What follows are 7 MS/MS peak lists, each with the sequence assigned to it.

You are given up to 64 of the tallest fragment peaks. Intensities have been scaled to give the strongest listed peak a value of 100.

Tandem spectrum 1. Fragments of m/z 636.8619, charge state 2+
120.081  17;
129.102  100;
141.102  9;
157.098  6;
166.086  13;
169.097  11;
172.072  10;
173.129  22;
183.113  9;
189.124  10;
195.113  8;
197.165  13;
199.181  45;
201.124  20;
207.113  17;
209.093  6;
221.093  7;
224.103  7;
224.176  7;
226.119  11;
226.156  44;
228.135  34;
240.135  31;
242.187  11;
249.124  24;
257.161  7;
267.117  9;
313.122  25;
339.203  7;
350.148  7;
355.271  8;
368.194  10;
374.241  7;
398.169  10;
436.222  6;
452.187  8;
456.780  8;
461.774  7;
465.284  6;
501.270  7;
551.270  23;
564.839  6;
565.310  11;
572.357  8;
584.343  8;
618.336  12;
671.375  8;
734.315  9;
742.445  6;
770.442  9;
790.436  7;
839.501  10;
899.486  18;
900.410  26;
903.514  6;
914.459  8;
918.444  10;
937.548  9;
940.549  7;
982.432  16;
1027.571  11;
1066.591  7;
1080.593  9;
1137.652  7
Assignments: 374.241: y3, 242.187: b2, 355.271: b3, 584.343: b5, 671.375: b6, 770.442: b7, 899.486: b8, 1027.571: b9, 228.135: y2-H2O, 224.176: b2-H2O, 742.445: a7
Assignment: KLINDSVEKQV (0.90)
Modified residues: none; Monoisotopic mass: 1271.7085 Da

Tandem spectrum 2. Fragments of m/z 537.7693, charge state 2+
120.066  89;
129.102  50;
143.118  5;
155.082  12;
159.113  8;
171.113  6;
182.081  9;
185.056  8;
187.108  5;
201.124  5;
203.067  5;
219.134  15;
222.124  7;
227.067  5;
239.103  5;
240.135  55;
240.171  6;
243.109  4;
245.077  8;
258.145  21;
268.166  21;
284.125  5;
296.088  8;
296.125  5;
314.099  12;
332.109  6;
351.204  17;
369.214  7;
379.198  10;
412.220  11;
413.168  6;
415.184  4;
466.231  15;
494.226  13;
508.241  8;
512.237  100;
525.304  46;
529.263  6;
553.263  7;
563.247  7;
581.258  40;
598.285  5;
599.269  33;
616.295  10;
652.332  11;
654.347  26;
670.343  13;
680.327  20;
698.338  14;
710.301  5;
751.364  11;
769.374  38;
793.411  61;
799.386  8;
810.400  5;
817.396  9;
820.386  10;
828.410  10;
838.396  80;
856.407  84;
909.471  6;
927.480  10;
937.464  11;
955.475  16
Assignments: 120.066: y1, 219.134: y2, 817.396: y8, 258.145: b2, 412.220: b4, 525.304: b5, 654.347: b6, 769.374: b7, 856.407: b8, 955.475: b9, 201.124: y2-H2O, 799.386: y8-H2O, 240.135: b2-H2O, 751.364: b7-H2O, 838.396: b8-H2O, 937.464: b9-H2O, 828.410: a8, 927.480: a9, 143.118: int(GL-CO), 155.082: int(PG), 159.113: int(SV-CO), 171.113: int(GL), 185.056: int(DS-H2O), 187.108: int(SV), 203.067: int(DS), 227.067: int(ED-H2O), 245.077: int(ED), 268.166: int(PGL), 284.125: int(EPG), 314.099: int(EDS-H2O), 332.109: int(EDS), 415.184: int(GLED), 512.237: int(PGLED), 599.269: int(PGLEDS)
Assignment: KEPGLEDSVT (0.99)
Modified residues: none; Monoisotopic mass: 1073.5241 Da

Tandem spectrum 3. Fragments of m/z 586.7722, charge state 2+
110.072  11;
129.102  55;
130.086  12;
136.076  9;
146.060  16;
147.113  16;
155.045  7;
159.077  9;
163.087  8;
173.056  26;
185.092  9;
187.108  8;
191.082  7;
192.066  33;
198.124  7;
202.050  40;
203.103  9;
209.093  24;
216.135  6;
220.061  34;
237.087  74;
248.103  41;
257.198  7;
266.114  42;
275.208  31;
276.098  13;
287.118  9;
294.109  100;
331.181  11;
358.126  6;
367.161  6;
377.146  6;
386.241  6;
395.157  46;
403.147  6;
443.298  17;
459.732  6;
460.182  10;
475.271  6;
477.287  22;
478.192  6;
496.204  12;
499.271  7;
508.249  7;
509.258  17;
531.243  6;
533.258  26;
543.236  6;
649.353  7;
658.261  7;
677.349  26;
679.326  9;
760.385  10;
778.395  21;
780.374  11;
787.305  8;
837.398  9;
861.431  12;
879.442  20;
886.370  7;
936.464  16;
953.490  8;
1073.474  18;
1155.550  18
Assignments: 287.118: y2, 543.236: y6, 658.261: y7, 787.305: y8, 886.370: y9, 159.077: b2, 386.241: b4, 110.072: imm. H
Assignment: ASKVEDAGAGHM (0.90)
Modified residues: none; Monoisotopic mass: 1171.5292 Da

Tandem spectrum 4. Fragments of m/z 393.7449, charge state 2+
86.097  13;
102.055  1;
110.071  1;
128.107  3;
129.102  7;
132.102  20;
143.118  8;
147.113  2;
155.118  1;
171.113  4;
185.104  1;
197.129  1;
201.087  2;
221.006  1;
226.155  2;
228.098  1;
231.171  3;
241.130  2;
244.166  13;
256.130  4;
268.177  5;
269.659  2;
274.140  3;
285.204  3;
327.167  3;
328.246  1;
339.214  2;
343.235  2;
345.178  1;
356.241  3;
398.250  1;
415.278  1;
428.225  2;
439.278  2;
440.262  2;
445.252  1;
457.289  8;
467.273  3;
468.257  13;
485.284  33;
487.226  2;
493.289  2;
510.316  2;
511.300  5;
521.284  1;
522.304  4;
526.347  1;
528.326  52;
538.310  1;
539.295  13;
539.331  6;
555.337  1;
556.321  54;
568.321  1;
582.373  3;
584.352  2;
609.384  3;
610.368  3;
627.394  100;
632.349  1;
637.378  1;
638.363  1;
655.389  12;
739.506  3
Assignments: 132.102: y1, 231.171: y2, 285.204: b2, 356.241: b3, 485.284: b4, 556.321: b5, 655.389: b6, 268.177: b2-NH3, 339.214: b3-NH3, 467.273: b4-H2O, 468.257: b4-NH3, 538.310: b5-H2O, 539.295: b5-NH3, 269.659: b5-H2O 2+, 637.378: b6-H2O, 638.363: b6-NH3, 328.246: a3, 457.289: a4, 528.326: a5, 627.394: a6, 143.118: int(AV-CO), 171.113: int(AV), 201.087: int(AE), 428.225: int(RAEA), 86.097: imm. L/I, 102.055: imm. E
Assignment: KRAEAVL (0.99)
Modified residues: none; Monoisotopic mass: 785.4759 Da

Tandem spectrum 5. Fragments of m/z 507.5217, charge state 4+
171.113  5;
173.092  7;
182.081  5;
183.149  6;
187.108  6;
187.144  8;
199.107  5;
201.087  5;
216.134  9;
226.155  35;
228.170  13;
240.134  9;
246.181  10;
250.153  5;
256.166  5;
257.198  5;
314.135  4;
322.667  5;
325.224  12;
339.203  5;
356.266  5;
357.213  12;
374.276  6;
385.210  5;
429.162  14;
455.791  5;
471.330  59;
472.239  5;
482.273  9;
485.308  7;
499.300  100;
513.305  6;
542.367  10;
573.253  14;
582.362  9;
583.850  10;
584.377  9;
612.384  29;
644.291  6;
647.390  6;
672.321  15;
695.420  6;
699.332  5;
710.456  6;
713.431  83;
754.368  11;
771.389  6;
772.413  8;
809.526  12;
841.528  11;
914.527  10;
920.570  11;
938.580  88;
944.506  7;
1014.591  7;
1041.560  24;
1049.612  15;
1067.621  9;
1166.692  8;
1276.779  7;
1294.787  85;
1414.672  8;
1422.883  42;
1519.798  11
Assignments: 246.181: y2, 374.276: y3, 471.330: y4, 542.367: y5, 944.506: y9, 1041.560: y10, 201.087: b2, 573.253: b5, 672.321: b6, 771.389: b7, 1414.672: b13, 228.170: y2-H2O, 356.266: y3-H2O, 754.368: b7-NH3, 699.332: b13-NH3 2+, 173.092: a2
Assignment: AEKEDVVSKPTDDAAPKVK (0.99)
Modified residues: none; Monoisotopic mass: 2026.0582 Da

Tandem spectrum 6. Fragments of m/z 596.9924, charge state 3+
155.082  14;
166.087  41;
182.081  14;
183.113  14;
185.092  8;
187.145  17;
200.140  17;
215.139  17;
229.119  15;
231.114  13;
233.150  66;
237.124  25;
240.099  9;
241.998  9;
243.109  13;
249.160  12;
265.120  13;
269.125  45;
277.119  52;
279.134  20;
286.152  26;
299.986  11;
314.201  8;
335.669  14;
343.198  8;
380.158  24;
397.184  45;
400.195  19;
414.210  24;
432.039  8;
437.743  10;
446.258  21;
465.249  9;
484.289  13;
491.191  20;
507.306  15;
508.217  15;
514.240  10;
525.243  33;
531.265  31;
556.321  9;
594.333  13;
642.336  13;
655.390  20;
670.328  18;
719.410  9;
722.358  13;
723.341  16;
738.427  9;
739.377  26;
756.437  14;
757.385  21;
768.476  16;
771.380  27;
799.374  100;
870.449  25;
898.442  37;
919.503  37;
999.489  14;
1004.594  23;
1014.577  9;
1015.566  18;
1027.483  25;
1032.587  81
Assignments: 233.150: y2, 757.385: y7, 200.140: b2, 556.321: b5, 655.390: b6, 756.437: b7, 919.503: b8, 1032.587: b9, 215.139: y2-H2O, 343.198: y3-H2O, 739.377: y7-H2O, 183.113: b2-NH3, 738.427: b7-H2O, 1014.577: b9-H2O, 1015.566: b9-NH3, 642.336: b12-NH3 2+, 1004.594: a9, 269.125: int(PGN), 397.184: int(PGNQ), 525.243: int(PGNQQ)
Assignment: AKNKNVTYLPGNQQTL (0.90)
Modified residues: none; Monoisotopic mass: 1787.9530 Da

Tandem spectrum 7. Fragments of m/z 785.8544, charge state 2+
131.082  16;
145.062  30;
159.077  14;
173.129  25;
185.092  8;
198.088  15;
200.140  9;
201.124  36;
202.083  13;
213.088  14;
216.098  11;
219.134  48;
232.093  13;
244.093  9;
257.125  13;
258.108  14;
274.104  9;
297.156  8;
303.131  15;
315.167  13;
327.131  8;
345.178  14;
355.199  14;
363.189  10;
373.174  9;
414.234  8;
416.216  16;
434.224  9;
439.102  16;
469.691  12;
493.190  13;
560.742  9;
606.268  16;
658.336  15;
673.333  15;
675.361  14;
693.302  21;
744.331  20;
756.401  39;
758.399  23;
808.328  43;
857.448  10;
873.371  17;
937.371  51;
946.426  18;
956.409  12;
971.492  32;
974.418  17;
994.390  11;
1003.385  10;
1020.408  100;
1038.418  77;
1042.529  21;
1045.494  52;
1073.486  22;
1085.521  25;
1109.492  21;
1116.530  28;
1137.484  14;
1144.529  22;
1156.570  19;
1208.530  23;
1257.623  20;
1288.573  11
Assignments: 219.134: y2, 363.189: y4, 434.224: y5, 606.268: b5, 693.302: b6, 808.328: b7, 937.371: b8, 1038.418: b9, 1137.484: b10, 1208.530: b11, 201.124: y2-H2O, 345.178: y4-H2O, 416.216: y5-H2O, 744.331: b7-CH4SO, 873.371: b8-CH4SO, 974.418: b9-CH4SO, 1020.408: b9-H2O, 1073.486: b10-CH4SO, 1144.529: b11-CH4SO, 1288.573: b13-CH4SO, 1109.492: a10, 198.088: int(ASG-H2O), 216.098: int(ASG), 232.093: int(SGS), 303.131: int(TNS), 315.167: int(VASG)
Assignment: RSM[+15.9949]TNSDETVASGSL (0.99)
Modified residues: oxidation on M3; Monoisotopic mass: 1569.6941 Da

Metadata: The material is from Caenorhabditis elegans. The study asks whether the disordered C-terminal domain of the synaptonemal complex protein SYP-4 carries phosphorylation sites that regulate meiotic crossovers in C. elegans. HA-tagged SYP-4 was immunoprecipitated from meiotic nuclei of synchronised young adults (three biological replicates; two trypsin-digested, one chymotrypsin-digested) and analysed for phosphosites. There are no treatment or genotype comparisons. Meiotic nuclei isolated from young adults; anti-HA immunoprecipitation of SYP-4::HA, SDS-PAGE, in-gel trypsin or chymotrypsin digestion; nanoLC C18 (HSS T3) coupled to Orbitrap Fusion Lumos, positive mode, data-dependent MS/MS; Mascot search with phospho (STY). Digestion protease: chymotrypsin.